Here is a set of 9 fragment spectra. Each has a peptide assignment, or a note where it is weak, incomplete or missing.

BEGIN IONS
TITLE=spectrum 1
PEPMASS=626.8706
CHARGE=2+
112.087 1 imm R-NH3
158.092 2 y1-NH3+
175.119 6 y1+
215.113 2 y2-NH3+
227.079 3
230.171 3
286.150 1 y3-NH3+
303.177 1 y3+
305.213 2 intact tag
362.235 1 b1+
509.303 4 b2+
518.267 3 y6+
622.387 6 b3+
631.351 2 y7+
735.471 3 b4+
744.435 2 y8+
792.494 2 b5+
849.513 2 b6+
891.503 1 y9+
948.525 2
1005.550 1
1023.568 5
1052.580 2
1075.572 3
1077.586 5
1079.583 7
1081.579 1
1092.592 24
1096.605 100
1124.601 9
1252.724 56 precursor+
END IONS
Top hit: (tmtpro)-GFLLGGTAGR
Certainty: very likely
Other candidates: none close
Share of listed intensity explained: 37%
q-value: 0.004
Precursor neutral mass: 1251.727 Da

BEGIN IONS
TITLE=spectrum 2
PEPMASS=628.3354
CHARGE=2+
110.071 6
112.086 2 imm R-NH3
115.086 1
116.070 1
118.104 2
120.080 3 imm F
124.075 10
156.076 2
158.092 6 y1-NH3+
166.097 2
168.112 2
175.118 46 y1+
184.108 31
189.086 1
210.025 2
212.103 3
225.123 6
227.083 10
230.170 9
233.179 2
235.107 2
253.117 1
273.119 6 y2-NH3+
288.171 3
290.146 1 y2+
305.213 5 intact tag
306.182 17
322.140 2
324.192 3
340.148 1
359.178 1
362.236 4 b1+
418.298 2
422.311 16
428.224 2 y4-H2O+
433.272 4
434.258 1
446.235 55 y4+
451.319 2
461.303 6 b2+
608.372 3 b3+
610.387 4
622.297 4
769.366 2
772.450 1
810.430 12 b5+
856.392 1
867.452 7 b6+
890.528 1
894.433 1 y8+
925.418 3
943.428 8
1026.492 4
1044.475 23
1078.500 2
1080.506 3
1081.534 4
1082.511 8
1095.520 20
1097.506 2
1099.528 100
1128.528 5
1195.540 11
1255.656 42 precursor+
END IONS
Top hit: (tmtpro)-GVFSDGVDR
Certainty: near certain
Other candidates: none close
Share of listed intensity explained: 37%
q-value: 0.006
Precursor neutral mass: 1254.656 Da

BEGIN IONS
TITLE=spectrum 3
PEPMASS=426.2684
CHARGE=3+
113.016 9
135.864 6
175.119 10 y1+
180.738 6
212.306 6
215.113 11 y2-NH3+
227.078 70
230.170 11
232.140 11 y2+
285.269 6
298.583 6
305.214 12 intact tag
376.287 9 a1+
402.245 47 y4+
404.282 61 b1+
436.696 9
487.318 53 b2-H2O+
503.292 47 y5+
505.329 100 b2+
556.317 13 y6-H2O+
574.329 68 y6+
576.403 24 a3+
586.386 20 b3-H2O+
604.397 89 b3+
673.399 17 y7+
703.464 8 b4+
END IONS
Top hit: (tmtpro)-VTVVATGLGR
Certainty: near certain
Other candidates: none close
Share of listed intensity explained: 82%
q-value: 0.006
Precursor neutral mass: 1275.783 Da

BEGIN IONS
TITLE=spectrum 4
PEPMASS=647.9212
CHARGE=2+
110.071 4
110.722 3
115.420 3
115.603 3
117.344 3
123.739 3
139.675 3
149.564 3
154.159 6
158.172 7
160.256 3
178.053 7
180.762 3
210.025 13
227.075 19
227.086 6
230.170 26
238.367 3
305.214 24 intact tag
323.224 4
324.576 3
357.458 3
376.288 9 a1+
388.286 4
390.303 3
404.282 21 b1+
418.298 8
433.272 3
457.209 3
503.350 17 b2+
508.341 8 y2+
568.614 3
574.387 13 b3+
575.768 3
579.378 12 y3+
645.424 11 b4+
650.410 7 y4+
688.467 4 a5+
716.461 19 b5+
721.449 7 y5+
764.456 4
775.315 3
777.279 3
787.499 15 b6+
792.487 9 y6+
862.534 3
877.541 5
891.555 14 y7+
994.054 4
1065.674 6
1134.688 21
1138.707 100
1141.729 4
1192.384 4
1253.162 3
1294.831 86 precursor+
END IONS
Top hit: (tmtpro)-VVAAAAGK(tmtpro)
Certainty: near certain
Other candidates: none close
Share of listed intensity explained: 47%
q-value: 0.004
Precursor neutral mass: 1293.828 Da

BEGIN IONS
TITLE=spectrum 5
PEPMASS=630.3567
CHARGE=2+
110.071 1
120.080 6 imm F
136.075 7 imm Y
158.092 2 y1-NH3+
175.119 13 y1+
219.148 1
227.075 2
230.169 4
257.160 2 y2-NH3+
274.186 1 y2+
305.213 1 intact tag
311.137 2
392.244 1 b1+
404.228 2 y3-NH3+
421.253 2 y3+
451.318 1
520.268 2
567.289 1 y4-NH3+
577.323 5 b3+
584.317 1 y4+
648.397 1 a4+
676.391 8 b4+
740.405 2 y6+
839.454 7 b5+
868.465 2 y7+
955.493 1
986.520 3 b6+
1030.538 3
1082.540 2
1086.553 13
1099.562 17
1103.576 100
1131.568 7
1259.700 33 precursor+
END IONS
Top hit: (tmtpro)-SQGVYFVR
Certainty: near certain
Other candidates: none close
Share of listed intensity explained: 40%
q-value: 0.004
Precursor neutral mass: 1258.699 Da

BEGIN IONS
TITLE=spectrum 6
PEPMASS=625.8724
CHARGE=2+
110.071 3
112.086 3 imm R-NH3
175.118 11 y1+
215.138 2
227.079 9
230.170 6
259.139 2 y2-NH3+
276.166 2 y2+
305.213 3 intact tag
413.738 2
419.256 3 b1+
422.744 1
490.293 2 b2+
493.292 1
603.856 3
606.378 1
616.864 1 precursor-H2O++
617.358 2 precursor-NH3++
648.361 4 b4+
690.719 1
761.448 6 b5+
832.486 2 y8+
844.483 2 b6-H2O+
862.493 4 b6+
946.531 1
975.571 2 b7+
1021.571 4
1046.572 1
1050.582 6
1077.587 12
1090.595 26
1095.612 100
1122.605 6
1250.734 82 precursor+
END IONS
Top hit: (tmtpro)-NAGTLTLTR
Certainty: very likely
Other candidates: none close
Share of listed intensity explained: 41%
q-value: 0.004
Precursor neutral mass: 1249.730 Da

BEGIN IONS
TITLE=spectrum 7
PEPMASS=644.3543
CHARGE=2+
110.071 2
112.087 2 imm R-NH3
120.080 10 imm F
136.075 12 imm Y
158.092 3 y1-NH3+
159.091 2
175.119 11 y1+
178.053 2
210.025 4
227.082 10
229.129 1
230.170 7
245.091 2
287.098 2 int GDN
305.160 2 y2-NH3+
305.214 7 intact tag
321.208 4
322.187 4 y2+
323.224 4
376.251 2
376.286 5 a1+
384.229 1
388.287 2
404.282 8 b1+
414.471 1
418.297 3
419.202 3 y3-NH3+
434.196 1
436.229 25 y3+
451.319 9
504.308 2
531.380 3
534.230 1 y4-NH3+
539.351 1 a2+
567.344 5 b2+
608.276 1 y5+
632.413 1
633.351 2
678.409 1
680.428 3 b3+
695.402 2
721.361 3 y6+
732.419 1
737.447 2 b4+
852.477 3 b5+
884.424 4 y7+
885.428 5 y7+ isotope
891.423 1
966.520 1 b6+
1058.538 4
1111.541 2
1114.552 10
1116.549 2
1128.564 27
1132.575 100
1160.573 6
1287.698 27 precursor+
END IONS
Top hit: (tmtpro)-VYLGDNFR
Certainty: very likely
Other candidates: none close
Share of listed intensity explained: 40%
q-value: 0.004
Precursor neutral mass: 1286.694 Da

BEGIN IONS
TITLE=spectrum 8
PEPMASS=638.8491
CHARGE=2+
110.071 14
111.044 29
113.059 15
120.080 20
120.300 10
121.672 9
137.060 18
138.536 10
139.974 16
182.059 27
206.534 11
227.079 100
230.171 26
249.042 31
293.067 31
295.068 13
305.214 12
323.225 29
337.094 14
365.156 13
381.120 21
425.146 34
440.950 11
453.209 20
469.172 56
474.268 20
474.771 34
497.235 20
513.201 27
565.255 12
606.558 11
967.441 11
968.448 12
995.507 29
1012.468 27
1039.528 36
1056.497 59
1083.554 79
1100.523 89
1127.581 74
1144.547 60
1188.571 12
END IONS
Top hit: not identified
Precursor neutral mass: 1275.684 Da

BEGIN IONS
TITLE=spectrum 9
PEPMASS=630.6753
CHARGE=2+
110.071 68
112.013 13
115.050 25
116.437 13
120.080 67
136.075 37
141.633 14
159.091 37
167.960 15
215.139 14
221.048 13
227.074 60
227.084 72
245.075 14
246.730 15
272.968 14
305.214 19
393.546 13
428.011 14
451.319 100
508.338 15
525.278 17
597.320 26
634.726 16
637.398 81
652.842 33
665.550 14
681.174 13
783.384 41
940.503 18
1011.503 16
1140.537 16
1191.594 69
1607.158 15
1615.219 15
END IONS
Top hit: no reliable match
Precursor neutral mass: 1259.336 Da

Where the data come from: Antibody-directed photo-proximity biotinylation in live neurons, streptavidin enrichment, digestion, TMT labelling and fractionation; nanoLC C18 120 min gradient on Orbitrap Exploris 480 with FAIMS (-50/-57/-64 V), positive DDA, HCD. Conditions of this sample: organism: Rattus norvegicus; material: primary neurons. Proteins were proteolysed with trypsin. Spectrometer: Orbitrap Exploris 480. Fragment peaks have been charge-reduced to 1+ wherever their charge could be determined.